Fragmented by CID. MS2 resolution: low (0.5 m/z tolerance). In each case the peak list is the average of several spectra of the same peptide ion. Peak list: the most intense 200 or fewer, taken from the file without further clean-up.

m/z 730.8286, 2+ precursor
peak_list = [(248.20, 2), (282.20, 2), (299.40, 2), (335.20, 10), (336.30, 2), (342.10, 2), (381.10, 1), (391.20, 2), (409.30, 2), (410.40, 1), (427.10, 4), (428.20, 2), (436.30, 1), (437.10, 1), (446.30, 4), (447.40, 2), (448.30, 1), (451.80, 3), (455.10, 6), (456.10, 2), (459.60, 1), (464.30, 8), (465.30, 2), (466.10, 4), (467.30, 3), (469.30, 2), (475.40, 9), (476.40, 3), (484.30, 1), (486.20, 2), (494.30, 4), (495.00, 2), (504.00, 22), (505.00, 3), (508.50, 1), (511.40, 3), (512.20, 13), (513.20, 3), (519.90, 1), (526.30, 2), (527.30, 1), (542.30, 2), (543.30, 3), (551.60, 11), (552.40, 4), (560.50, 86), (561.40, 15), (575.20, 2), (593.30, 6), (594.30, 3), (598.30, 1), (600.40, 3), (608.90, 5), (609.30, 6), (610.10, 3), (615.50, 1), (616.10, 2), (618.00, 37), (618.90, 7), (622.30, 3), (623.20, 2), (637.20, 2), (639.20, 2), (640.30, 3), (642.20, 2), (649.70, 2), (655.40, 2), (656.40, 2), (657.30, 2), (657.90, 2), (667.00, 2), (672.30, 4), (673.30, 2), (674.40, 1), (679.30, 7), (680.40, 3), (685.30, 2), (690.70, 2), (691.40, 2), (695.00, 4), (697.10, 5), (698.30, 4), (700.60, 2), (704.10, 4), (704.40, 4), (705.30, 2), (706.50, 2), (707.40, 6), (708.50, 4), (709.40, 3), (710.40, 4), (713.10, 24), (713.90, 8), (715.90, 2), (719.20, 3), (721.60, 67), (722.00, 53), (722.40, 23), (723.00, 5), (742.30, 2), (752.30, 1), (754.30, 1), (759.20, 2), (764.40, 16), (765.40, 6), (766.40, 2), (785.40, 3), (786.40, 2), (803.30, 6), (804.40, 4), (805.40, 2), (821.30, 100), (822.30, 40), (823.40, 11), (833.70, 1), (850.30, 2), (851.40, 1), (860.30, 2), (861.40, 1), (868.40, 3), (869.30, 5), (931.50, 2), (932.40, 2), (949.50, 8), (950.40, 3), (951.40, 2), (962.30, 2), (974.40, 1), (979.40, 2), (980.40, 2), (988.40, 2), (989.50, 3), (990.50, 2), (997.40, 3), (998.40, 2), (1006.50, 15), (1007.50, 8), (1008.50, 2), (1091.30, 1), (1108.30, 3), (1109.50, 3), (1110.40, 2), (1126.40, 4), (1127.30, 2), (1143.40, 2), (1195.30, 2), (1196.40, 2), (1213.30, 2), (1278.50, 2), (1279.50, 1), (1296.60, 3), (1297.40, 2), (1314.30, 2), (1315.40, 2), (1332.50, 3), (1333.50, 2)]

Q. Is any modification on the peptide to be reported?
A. Yes - cyclisation to pyroglutamate on Q1.

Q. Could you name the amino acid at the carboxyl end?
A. It is lysine (K).

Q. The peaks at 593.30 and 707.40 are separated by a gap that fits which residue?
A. Between the peaks lies a gap of 114.10, matching asparagine (N), for which the residue mass is 114.04.

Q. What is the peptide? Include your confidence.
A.
#1 Q[Gln->pyro-Glu]DDLGKGGNEESTK, firm, 99%

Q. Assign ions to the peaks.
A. 248.20 is y2+, 335.20 is y3+, 342.10 is b3+, 427.10 is a4+, 455.10 is b4+, 456.10 is b4+ 13C, 464.30 is y4+, 465.30 is y4+ 13C, 475.40 is y9++, 494.30 is b5-H2O+, 504.00 is y10++, 512.20 is b5+, 513.20 is b5+ 13C, 560.50 is y11++, 593.30 is y5+, 594.30 is y5+ 13C, 618.00 is y12++, 622.30 is b6-H2O+, 640.30 is b6+, 679.30 is b7-H2O+, 707.40 is y6+, 721.60 is precursor-H2O++, 764.40 is y7+, 765.40 is y7+ 13C, 821.30 is y8+, 822.30 is y8+ 13C, 850.30 is b9-H2O+, 868.40 is b9+, 931.50 is y9-H2O+, 949.50 is y9+, 950.40 is y9+ 13C, 979.40 is b10-H2O+, 980.40 is b10-NH3+, 989.50 is y10-NH3+, 990.50 is y10-NH3+ 13C, 997.40 is b10+, 998.40 is b10+ 13C, 1006.50 is y10+, 1007.50 is y10+ 13C, 1109.50 is b11-NH3+, 1110.40 is b11-NH3+ 13C, 1126.40 is b11+, 1127.30 is b11+ 13C, 1296.60 is b13-H2O+, 1297.40 is b13-H2O+ 13C

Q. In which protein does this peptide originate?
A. Superoxide dismutase [Cu-Zn] (Sod1, P07632), residues 124 to 137.

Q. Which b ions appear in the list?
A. b3, b4, b5, b6, b9, b10 and b11.

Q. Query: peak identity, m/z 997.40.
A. m/z 997.40 is b10+: the first 10 residues (QDDLGKGGNE), charge 1+.

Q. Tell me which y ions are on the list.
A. y2, y3, y4, y5, y6, y7, y8, y9, y10, y11 and y12.